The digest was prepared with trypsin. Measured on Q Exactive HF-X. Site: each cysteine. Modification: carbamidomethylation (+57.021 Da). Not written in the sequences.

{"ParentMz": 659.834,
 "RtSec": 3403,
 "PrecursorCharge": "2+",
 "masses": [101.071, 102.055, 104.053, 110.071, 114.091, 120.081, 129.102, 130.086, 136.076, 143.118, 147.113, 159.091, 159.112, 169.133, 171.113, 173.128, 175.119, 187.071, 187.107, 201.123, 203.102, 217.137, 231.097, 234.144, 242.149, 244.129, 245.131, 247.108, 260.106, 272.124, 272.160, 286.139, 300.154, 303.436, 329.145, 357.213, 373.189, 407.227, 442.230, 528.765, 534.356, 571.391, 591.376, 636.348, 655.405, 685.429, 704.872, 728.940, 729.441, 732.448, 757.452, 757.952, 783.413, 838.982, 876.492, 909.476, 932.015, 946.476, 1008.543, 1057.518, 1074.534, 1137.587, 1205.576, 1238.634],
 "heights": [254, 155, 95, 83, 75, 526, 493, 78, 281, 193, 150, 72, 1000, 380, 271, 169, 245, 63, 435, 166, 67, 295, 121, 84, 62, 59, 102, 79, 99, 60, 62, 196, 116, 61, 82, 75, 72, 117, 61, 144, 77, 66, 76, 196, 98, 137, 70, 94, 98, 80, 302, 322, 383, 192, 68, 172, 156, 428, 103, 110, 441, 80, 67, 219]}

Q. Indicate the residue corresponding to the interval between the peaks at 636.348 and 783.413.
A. Gap 147.065: phenylalanine (F), residue mass 147.068.

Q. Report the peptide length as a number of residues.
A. Residue count: 10.

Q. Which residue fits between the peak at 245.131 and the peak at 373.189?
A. Gap 128.058: glutamine (Q), residue mass 128.059.

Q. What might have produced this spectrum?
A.
1) IMQYFSNFIR [0.99]

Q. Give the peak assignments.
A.
ion	m/z
Imm-Q	101.071
Imm-M	104.053
Imm-F	120.081
Imm-Y	136.076
y1	175.119
a2	217.137
b2	245.131
b3	373.189
y8-H2O(2+)	528.765
y5	636.348
y6	783.413
y7	946.476
y8	1074.534
y9	1205.576

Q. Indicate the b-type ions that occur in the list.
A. b2 and b3.

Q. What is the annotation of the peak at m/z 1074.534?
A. m/z 1074.534 is y8: the last 8 residues (QYFSNFIR), charge 1+.

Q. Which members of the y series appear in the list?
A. y1, y5, y6, y7, y8 and y9.

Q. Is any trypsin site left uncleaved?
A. None present.